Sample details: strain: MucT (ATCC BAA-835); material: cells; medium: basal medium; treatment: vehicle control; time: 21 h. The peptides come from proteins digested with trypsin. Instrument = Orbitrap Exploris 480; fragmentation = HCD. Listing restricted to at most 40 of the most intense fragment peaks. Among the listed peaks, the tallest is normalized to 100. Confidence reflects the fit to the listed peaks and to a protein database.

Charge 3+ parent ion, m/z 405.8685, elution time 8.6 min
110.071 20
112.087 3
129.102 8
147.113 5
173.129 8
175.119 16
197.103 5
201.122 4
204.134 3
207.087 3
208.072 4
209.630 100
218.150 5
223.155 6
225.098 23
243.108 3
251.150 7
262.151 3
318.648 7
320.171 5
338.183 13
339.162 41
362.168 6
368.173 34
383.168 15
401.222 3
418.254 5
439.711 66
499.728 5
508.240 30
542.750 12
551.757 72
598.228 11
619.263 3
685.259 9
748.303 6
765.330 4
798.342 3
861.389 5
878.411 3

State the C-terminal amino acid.
Residue: arginine (R).

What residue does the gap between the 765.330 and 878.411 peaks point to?
Gap 113.081: leucine or isoleucine (L/I), residue mass 113.084.

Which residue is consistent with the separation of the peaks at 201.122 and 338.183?
Measured gap 137.061 versus residue mass 137.059: a match to histidine (H).

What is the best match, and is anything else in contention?
- ISHLECDSRR 0.99

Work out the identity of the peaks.
110.071 Imm-H
112.087 Imm-R-NH3
173.129 a2
175.119 y1
197.103 internal SH-CO
201.122 b2
207.087 internal SH-H2O
209.630 y3^2
223.155 internal HL-CO
225.098 internal SH
251.150 internal HL
318.648 y5^2
320.171 b3-H2O
338.183 b3
339.162 y8^3
368.173 y9^3
383.168 y6^2
401.222 y3-NH3
418.254 y3
439.711 y7^2
499.728 y8-NH3^2
508.240 y8^2
542.750 y9-H2O^2
551.757 y9^2
619.263 y5-NH3
748.303 y6-NH3
765.330 y6
798.342 b7
861.389 y7-NH3
878.411 y7